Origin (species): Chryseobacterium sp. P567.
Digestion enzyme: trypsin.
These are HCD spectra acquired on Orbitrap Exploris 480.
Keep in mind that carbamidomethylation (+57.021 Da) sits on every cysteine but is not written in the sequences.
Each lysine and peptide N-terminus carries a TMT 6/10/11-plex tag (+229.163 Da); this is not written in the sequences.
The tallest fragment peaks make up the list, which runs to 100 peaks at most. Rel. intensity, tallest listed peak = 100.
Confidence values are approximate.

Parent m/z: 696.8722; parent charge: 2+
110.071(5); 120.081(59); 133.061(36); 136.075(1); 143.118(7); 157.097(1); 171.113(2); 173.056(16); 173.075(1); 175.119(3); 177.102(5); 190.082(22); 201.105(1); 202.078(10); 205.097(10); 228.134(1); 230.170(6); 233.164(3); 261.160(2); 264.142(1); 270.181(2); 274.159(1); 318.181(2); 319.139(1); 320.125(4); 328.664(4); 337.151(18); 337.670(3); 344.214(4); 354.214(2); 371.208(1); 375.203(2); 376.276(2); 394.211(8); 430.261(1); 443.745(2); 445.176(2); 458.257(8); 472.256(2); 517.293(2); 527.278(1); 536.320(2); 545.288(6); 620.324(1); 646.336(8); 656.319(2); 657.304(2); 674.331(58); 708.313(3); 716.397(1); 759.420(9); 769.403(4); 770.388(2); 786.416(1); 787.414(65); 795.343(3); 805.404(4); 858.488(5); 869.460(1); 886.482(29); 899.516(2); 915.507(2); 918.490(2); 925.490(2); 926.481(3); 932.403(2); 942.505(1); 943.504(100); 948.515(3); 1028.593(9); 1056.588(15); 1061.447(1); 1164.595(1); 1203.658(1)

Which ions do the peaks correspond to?
b7 = 943.504, b5 = 787.414, imm F = 120.081, b4 = 674.331, y1 = 133.061, b6 = 886.482, y2 = 190.082, y3 = 337.151, y2-NH3 = 173.056, b8 = 1056.588, int(FG) = 205.097, a8 = 1028.593, a5 = 759.420, a4 = 646.336, b2 = 458.257, int(GI-CO) = 143.118, b3 = 545.288, tag ion = 230.170, a6 = 858.488, int(FG-CO) = 177.102, b1 = 344.214, b5-H2O = 769.403, y3-NH3 = 320.125, b7-NH3 = 926.481, int(IF-CO) = 233.164, int(LVG) = 270.181, int(GI) = 171.113, int(GIF) = 318.181, b7-H2O = 925.490, b4-H2O = 656.319, a3 = 517.293, b5-NH3 = 770.388, int(GIFG) = 375.203, int(IF) = 261.160, b4-NH3 = 657.304, a7 = 915.507, int(VG) = 157.097, y3-H2O = 319.139, b3-H2O = 527.278, a2 = 430.261, b9 = 1203.658, b6-NH3 = 869.460

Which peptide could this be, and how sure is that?
NNSELVGIFGN - secure, 99%